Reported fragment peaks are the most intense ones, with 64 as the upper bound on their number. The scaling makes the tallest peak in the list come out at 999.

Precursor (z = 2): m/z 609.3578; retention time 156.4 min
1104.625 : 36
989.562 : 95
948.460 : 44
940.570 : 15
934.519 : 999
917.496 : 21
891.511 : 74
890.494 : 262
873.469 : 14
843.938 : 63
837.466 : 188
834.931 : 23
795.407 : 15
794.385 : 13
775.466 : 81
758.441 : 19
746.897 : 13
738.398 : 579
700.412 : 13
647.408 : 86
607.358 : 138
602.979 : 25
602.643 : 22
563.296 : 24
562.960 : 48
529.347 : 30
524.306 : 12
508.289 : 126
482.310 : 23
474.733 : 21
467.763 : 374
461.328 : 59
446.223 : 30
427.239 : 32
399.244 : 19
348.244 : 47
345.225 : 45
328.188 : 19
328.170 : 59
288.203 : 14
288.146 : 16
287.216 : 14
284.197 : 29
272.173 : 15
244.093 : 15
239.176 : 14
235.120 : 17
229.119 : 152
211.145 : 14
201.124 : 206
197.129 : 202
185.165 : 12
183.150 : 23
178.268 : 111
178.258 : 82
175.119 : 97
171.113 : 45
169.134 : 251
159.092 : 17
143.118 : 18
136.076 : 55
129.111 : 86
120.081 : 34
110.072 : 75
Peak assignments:
175.119 y1 +R
288.203 y2 +L
345.225 y3 +G
508.289 y4 +Y
607.358 y5 +V
738.398 y6 +M
837.466 y7 +V
934.519 y8 +P
467.763 y8^2
524.306 y9^2 +I
1104.625 y10 +G
171.113 b2 +LG
284.197 b3 +I
917.496 y8-17
143.118 a2
169.134 internal-PV-28
183.150 internal-IP-28
197.129 internal-PV
211.145 internal-IP
328.170 internal-PVM
427.239 internal-PVMV
136.076 imm(Y)
Best hit: LGIPVMVYGLR
Conf.: confident, 99%
Modifications: none; Theoretical neutral mass: 1216.7002 Da; Precursor mass error: +0.7 ppm; Share of listed intensity explained: 62%; Backbone bonds with an ion: 10 of 10

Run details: Species of origin: Rhizobium etli CFN 42. Sample conditions: strain: CFN42; material: free-living cells; setting: free-living culture; time: 6 h growth; medium: minimal medium with ammonium chloride and succinate. The proteins were cleaved with trypsin. The mass spectrometer used was LTQ, with HCD as the fragmentation method.